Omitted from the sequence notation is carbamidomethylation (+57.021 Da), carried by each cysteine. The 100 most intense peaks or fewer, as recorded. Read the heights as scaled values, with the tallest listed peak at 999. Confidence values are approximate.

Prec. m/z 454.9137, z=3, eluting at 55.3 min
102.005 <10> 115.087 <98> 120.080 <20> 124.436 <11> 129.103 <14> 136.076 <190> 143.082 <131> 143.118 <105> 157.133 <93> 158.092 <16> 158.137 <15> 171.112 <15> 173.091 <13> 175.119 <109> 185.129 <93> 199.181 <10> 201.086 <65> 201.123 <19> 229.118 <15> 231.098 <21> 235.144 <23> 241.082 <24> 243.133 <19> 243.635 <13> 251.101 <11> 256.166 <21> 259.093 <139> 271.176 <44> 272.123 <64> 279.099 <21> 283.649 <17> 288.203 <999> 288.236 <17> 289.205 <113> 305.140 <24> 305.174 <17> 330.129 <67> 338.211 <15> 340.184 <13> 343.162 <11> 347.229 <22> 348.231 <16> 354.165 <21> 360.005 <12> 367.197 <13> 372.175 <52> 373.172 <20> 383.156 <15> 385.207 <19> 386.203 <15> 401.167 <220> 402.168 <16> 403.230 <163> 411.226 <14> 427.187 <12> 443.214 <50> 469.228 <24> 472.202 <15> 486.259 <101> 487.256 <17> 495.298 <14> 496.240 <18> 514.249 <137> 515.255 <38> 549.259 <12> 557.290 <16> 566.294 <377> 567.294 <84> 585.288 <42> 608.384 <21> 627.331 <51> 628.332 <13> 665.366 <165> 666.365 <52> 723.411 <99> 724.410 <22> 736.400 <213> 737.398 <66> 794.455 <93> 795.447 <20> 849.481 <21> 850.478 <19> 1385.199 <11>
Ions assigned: y1 +R at 175.119, y2 +I at 288.203, y3 +D at 403.230, y4 +Y at 566.294, y4²⁺ at 283.649, y5 +V at 665.366, y6 +A at 736.400, y7 +I at 849.481, b2 +AA at 143.082, b3 +E at 272.123, b4 +E at 401.167, b5 +I at 514.249, b6 +I at 627.331, y1-NH3 at 158.092, y2-NH3 at 271.176, y3-NH3 at 386.203, b4-H2O at 383.156, b5-H2O at 496.240, a2 at 115.087, a4 at 373.172, a5 at 486.259, internal AV-CO at 143.118, internal IA-CO at 157.133, internal AV at 171.112, internal AE-CO at 173.091, internal IA at 185.129, internal AE at 201.086, internal DI-CO at 201.123, internal DI at 229.118, internal EE-CO at 231.098, internal EE-H2O at 241.082, internal EI at 243.133, internal YD-CO at 251.101, internal EE at 259.093, internal YD at 279.099, internal AEE at 330.129, internal EEI-H2O at 354.165, internal EEI at 372.175, internal AEEI at 443.214, imm(Y) at 136.076, internal IA-CO 13C at 158.137, y2 13C at 289.205, b4 13C at 402.168, b5 13C at 515.255, y4 13C at 567.294, b6 13C at 628.332, y5 13C at 666.365, y6 13C at 737.398, y7 13C at 850.478
Putative peptide: AAEEIIAVYDIR
Assignment confidence: secure, 99%
Also possible: none
Modified residues: none
Calculated mass: 1361.7191 Da
Precursor mass error: +0.1 ppm
Cleavages seen: 10 of 11
From protein: Thiamine thiazole synthase (thi4, U6EAH4)
Position in protein: 319-330
Protein's organism: Verticillium dahliae
Observed mass: 1361.719 Da

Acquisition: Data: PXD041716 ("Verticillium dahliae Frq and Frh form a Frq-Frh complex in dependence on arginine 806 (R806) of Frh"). The sample analysed here came from Verticillium dahliae JR2. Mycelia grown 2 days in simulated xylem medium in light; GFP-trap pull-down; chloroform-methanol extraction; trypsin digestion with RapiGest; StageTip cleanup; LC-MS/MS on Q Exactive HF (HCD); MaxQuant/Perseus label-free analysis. The sample: strain: JR2; material: mycelium; medium: simulated xylem medium (liquid); time: 2 days. Protein cleavage by trypsin. Instrument: Q Exactive HF (fragmentation by HCD).